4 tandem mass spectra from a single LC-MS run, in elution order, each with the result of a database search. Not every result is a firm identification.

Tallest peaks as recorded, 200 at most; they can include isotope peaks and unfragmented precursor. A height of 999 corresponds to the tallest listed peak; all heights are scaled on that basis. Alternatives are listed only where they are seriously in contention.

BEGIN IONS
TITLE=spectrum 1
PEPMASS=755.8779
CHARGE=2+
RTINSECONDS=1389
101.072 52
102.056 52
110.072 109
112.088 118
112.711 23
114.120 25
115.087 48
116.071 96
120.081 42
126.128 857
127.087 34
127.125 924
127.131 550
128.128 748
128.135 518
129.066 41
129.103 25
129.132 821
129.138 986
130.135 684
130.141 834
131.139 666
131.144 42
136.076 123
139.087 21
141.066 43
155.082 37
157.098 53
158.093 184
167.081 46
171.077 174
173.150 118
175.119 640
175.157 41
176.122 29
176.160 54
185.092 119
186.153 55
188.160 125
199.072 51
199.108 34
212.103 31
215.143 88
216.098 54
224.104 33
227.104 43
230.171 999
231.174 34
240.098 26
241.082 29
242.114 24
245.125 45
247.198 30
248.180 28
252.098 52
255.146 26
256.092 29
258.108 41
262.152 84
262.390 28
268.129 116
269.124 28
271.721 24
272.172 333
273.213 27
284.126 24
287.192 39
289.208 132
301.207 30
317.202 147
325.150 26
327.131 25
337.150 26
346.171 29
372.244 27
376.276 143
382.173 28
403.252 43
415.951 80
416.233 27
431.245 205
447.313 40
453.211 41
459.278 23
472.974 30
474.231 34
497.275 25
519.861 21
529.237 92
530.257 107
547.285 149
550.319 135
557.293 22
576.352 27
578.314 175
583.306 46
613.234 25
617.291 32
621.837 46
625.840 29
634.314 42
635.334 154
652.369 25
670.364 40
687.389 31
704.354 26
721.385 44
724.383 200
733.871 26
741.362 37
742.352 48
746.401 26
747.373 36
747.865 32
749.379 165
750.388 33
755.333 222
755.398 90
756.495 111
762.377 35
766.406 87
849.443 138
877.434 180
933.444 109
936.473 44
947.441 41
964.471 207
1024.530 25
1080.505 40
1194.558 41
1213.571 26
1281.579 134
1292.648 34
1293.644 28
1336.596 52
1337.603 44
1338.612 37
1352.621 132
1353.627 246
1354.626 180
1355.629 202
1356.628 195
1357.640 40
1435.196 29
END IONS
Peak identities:
101.072 immonium Q
112.088 immonium R-NH3
120.081 immonium F
126.128 reporter ion
127.125 reporter ion
127.131 reporter ion
128.128 reporter ion
128.135 reporter ion
129.132 reporter ion
129.138 reporter ion
130.135 reporter ion
130.141 reporter ion
131.139 reporter ion
131.144 reporter ion
158.093 y1-NH3
175.119 y1
176.122 y1 13C
230.171 tag ion
231.174 tag ion 13C
245.125 y2-NH3
262.152 y2
289.208 a1
317.202 b1
346.171 y3-NH3
403.252 a2
431.245 b2
530.257 y5-NH3
547.285 y5
550.319 a3
578.314 b3
617.291 y6-NH3
634.314 y6
635.334 b4
721.385 a5
747.373 precursor-NH3^2
749.379 b5
750.388 b5 13C
762.377 y7
849.443 a6
877.434 b6
933.444 y9
936.473 a7
947.441 b7-NH3
964.471 b7
1080.505 y10
1194.558 y11
Possible identities:
#1 (+229.16)-SNFGNQSPSTSR 0.99
Molecular formula: C59[13C]4H100N19[15N]O23
Matched intensity: 67%
Residues the ladder does not order: P8-T10

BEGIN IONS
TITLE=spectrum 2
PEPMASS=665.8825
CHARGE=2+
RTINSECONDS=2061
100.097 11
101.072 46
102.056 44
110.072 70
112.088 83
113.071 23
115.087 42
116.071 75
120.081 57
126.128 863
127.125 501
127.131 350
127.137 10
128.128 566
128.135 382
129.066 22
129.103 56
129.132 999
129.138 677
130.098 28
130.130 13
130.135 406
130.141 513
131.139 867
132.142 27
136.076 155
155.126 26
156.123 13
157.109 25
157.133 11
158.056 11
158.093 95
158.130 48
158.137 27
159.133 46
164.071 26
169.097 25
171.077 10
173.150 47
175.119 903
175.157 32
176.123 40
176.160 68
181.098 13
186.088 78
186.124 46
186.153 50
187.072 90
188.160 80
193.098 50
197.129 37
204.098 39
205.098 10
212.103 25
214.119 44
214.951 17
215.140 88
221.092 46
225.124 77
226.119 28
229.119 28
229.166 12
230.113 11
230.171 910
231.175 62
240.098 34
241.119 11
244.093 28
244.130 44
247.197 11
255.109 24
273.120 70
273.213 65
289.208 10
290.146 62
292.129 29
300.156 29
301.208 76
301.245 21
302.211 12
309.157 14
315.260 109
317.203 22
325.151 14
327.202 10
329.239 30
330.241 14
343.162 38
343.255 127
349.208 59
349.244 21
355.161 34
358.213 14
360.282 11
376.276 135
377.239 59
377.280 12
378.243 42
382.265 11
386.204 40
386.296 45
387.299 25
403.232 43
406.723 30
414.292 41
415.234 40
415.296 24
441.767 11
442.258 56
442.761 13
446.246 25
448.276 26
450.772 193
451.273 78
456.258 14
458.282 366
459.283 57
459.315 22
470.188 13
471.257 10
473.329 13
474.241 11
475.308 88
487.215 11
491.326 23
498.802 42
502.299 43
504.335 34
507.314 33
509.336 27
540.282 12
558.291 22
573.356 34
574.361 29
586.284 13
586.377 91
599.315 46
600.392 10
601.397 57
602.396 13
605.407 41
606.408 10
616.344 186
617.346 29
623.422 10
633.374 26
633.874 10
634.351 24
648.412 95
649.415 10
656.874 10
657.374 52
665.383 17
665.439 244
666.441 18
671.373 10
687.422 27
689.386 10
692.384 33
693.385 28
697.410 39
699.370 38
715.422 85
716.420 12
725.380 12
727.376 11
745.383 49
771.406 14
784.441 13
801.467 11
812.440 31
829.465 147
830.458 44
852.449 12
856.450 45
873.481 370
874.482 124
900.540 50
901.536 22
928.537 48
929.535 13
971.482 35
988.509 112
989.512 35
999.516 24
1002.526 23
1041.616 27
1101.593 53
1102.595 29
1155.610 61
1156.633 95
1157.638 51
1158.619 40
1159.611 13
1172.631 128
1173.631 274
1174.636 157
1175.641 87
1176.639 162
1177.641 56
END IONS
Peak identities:
102.056 immonium E
112.088 immonium R-NH3
126.128 reporter ion
127.125 reporter ion
127.131 reporter ion
127.137 reporter ion
128.128 reporter ion
128.135 reporter ion
129.132 reporter ion
129.138 reporter ion
130.130 reporter ion
130.135 reporter ion
130.141 reporter ion
131.139 reporter ion
132.142 reporter ion 13C
157.109 y1-H2O
158.093 y1-NH3
175.119 y1
176.123 y1 13C
229.119 b2
230.171 tag ion
231.175 tag ion 13C
273.120 y2-NH3
290.146 y2
325.151 internal-ENV-H2O
327.202 internal-NVL
343.162 internal-ENV
349.208 b4-H2O^2
358.213 b4^2
386.204 y3-NH3
403.232 y3
406.723 b5-NH3^2
415.234 b5^2
456.258 b6-NH3^2
502.299 y4
586.377 b3
599.315 y5-NH3
616.344 y5
617.346 y5 13C
656.874 precursor-H2O^2
657.374 precursor-NH3^2
687.422 a4
697.410 b4-H2O
715.422 b4
716.420 b4 13C
727.376 y6-H2O
745.383 y6
801.467 a5
812.440 b5-NH3
829.465 b5
900.540 a6
901.536 a6 13C
928.537 b6
929.535 b6 13C
1041.616 b7
1156.633 b8
1157.638 b8 13C
Possible identities:
#1 LDK(+229.16)ENVLDR 0.99
Molecular formula: C54[13C]4H100N15[15N]O19
Matched intensity: 59%
Residues the ladder does not order: L1-D2

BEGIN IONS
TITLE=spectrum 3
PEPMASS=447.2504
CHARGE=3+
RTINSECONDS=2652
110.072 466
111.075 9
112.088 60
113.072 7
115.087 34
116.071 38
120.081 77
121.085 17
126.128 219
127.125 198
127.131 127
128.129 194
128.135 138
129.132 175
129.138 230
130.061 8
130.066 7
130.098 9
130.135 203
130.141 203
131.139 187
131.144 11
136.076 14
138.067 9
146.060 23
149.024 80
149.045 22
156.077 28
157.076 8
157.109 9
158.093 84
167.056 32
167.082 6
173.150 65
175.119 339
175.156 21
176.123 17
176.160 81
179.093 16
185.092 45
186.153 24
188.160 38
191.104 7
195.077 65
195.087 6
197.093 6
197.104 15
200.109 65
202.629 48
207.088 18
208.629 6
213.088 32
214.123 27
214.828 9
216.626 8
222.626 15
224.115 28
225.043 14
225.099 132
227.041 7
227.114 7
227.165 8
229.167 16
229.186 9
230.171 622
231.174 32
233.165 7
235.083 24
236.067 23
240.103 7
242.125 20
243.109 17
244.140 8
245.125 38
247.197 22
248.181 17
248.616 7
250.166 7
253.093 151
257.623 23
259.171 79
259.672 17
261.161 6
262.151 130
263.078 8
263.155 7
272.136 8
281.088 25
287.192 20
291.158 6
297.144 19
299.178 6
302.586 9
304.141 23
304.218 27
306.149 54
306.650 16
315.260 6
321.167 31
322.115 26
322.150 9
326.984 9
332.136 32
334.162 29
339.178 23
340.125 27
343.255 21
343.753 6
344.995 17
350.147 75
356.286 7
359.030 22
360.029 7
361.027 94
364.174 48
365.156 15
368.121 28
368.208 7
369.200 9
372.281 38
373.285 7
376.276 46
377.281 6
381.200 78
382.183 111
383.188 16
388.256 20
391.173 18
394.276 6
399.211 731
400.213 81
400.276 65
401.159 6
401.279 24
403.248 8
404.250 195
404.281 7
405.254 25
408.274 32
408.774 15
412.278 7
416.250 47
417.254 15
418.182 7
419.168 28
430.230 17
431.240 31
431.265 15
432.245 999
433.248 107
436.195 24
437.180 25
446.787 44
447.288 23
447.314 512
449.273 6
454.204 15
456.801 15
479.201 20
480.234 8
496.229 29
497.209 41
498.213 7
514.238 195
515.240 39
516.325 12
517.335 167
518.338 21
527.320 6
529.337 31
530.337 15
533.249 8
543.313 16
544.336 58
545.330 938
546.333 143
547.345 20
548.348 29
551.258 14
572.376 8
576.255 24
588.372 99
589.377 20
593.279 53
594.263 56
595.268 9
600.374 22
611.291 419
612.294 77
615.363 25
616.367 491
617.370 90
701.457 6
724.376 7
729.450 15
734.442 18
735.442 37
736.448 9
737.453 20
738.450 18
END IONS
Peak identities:
110.072 immonium H
111.075 immonium H 13C
112.088 immonium R-NH3
126.128 reporter ion
127.125 reporter ion
127.131 reporter ion
128.129 reporter ion
128.135 reporter ion
129.132 reporter ion
129.138 reporter ion
130.135 reporter ion
130.141 reporter ion
131.139 reporter ion
131.144 reporter ion
157.109 y1-H2O
158.093 y1-NH3
175.119 y1
176.123 y1 13C
185.092 internal-PD-CO
191.104 y3-H2O^2
197.104 internal-HS-CO
200.109 y3^2
207.088 internal-HS-H2O
213.088 internal-PD
225.099 internal-HS
230.171 tag ion
231.174 tag ion 13C
244.140 y2-H2O
245.125 y2-NH3
248.616 y4-H2O^2
253.093 internal-DH
257.623 y4^2
262.151 y2
263.155 y2 13C
297.144 y5-H2O^2
306.149 y5^2
306.650 y5^2 13C
322.115 internal-DHS-H2O
340.125 internal-DHS
350.147 internal-PDH
381.200 y3-H2O
382.183 y3-NH3
383.188 y3-NH3 13C
399.211 y3
400.213 y3 13C
404.250 a1
405.254 a1 13C
432.245 b1
433.248 b1 13C
437.180 internal-PDHS
496.229 y4-H2O
497.209 y4-NH3
498.213 y4-NH3 13C
514.238 y4
515.240 y4 13C
517.335 a2
518.338 a2 13C
527.320 b2-H2O
545.330 b2
546.333 b2 13C
588.372 a3
589.377 a3 13C
593.279 y5-H2O
594.263 y5-NH3
595.268 y5-NH3 13C
611.291 y5
612.294 y5 13C
616.367 b3
617.370 b3 13C
701.457 a4
724.376 y6
729.450 b4
Possible identities:
#1 (+229.16)-W(+15.99)LAIPDHSR 0.75
#2 something unlisted 0.25

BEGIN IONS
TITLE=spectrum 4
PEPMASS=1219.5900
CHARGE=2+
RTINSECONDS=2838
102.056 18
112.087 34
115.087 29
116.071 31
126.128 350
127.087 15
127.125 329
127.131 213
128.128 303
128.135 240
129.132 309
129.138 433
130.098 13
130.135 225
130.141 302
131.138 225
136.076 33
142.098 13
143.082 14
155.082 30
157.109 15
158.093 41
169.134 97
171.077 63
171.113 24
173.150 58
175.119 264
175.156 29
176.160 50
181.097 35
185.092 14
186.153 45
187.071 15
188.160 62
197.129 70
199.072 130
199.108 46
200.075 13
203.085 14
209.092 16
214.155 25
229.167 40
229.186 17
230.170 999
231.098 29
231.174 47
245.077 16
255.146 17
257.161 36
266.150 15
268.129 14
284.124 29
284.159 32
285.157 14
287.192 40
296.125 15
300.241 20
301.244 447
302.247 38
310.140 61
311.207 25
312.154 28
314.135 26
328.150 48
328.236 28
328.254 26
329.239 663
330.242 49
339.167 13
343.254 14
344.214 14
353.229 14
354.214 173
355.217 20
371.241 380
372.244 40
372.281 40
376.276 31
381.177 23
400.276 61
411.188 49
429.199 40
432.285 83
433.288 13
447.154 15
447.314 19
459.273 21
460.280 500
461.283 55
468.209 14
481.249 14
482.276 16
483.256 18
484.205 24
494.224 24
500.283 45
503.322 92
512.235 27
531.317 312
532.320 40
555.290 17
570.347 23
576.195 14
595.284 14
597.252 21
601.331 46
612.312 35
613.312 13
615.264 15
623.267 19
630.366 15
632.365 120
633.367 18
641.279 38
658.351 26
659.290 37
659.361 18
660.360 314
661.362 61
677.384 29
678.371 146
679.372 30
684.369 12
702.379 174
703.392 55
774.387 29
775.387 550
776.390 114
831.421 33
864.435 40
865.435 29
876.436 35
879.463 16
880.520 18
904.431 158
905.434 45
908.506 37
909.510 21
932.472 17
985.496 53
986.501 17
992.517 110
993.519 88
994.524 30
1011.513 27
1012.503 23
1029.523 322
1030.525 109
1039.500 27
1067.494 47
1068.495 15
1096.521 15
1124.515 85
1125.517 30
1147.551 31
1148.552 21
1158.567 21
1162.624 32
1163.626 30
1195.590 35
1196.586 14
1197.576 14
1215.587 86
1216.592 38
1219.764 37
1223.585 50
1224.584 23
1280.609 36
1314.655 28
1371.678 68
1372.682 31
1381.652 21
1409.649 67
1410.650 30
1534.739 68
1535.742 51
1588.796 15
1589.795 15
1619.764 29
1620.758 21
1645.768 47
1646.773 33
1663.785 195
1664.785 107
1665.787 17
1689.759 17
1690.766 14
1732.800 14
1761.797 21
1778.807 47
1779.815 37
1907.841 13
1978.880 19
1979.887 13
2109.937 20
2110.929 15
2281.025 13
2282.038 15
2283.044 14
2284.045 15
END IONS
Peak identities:
102.056 immonium E
112.087 immonium R-NH3
126.128 reporter ion
127.125 reporter ion
127.131 reporter ion
128.128 reporter ion
128.135 reporter ion
129.132 reporter ion
129.138 reporter ion
130.135 reporter ion
130.141 reporter ion
131.138 reporter ion
136.076 immonium Y
157.109 y1-H2O
158.093 y1-NH3
169.134 internal-PV-CO
171.113 internal-PT-CO
175.119 y1
181.097 internal-PT-H2O
187.071 internal-GE
197.129 internal-PV
199.108 internal-PT
203.085 internal-MA
230.170 tag ion
231.098 internal-TE
231.174 tag ion 13C
245.077 internal-EN(+0.98)
257.161 y2-NH3
284.124 internal-GEP
301.244 a1
302.247 a1 13C
310.140 internal-EPT-H2O
328.150 internal-EPT
329.239 b1
330.242 b1 13C
353.229 y3-H2O
354.214 y3-NH3
355.217 y3-NH3 13C
371.241 y3
372.244 y3 13C
429.199 internal-PTET
432.285 a2
433.288 a2 13C
447.154 internal-MAEN(+0.98)
460.280 b2
461.283 b2 13C
482.276 y4-H2O
483.256 y4-NH3
500.283 y4
503.322 a3
531.317 b3
532.320 b3 13C
601.331 y5
632.365 a4
633.367 a4 13C
659.290 internal-PTETTE
660.360 b4
661.362 b4 13C
684.369 y6-H2O
702.379 y6
775.387 b5
776.390 b5 13C
831.421 y7
876.436 a6
904.431 b6
905.434 b6 13C
932.472 y8
1011.513 y9-H2O
1012.503 y9-NH3
1029.523 y9
1030.525 y9 13C
1039.500 a7
1067.494 b7
1068.495 b7 13C
1096.521 a8
1124.515 b8
1125.517 b8 13C
1158.567 y10
1195.590 a9
1196.586 a9 13C
1197.576 y11-H2O
1215.587 y11
1216.592 y11 13C
1223.585 b9
1224.584 b9 13C
1280.609 b10
1314.655 y12
1371.678 y13
1372.682 y13 13C
1381.652 a11
1409.649 b11
1410.650 b11 13C
1534.739 y14
1535.742 y14 13C
1645.768 y15-H2O
1646.773 y15-H2O 13C
1663.785 y15
1664.785 y15 13C
1665.787 y15 13C2
1761.797 y16-NH3
1778.807 y16
1779.815 y16 13C
1907.841 y17
1978.880 y18
1979.887 y18 13C
2109.937 y19
2110.929 y19 13C
Possible identities:
#1 (+229.16)-VMAEN(+0.98)EYGVGEPTETTEPVR 0.99
Molecular formula: C101[13C]4H165N24[15N]O39S
Matched intensity: 81%
Residues the ladder does not order: P18-V19

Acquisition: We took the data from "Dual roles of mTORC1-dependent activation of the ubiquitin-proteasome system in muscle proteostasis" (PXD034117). Sample origin: Mus musculus. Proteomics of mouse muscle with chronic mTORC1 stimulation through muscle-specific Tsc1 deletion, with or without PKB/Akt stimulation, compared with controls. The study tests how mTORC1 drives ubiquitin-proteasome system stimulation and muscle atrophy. Experimental condition: material: skeletal muscle. Protease used: trypsin. The spectra were recorded on Q Exactive HF.